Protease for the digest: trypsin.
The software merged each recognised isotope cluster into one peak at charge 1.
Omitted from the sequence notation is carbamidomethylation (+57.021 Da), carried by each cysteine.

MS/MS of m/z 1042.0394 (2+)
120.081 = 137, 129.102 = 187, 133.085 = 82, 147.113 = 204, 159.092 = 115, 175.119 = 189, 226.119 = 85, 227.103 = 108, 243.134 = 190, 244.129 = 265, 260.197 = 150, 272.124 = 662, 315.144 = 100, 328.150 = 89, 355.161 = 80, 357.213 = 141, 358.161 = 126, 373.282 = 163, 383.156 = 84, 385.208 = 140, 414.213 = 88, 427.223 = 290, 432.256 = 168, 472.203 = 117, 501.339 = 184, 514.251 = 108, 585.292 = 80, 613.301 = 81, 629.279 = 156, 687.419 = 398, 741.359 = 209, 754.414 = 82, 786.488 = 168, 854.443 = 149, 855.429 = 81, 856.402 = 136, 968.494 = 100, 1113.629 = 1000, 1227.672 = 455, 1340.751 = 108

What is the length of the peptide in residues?
18 residues in total.

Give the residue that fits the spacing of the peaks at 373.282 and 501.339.
The spacing of 128.057 matches glutamine (Q), whose residue mass is 128.059.

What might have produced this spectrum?
1) N(+0.98)GVLEDNLNPTEVWQLIK, confident

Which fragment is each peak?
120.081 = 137 ?, 129.102 = 187 y1-H2O, 133.085 = 82 ?, 147.113 = 204 y1, 159.092 = 115 imm. W, 175.119 = 189 ?, 226.119 = 85 ?, 227.103 = 108 ?, 243.134 = 190 LE internal, 244.129 = 265 a3, 260.197 = 150 y2, 272.124 = 662 b3, 315.144 = 100 WQ internal, 328.150 = 89 PTE internal, 355.161 = 80 ?, 357.213 = 141 a4, 358.161 = 126 LED internal, 373.282 = 163 y3, 383.156 = 84 ?, 385.208 = 140 b4, 414.213 = 88 VWQ internal, 427.223 = 290 ?, 432.256 = 168 ?, 472.203 = 117 LEDN internal, 501.339 = 184 y4, 514.251 = 108 b5, 585.292 = 80 ?, 613.301 = 81 PTEVW internal, 629.279 = 156 b6, 687.419 = 398 y5, 741.359 = 209 PTEVWQ internal, 754.414 = 82 ?, 786.488 = 168 y6, 854.443 = 149 ?, 855.429 = 81 ?, 856.402 = 136 b8, 968.494 = 100 ?, 1113.629 = 1000 y9, 1227.672 = 455 y10, 1340.751 = 108 y11

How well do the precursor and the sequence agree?
Computed m/z 1042.0389, giving +0.4 ppm error.

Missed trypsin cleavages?
There are none.

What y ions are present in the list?
y1, y2, y3, y4, y5, y6, y9, y10 and y11.

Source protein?
E3 ubiquitin-protein ligase (LOC118271145, A0A9R0EW96, Spodoptera frugiperda), residues 1524 to 1541; the same sequence is also encoded elsewhere (other genes: 1).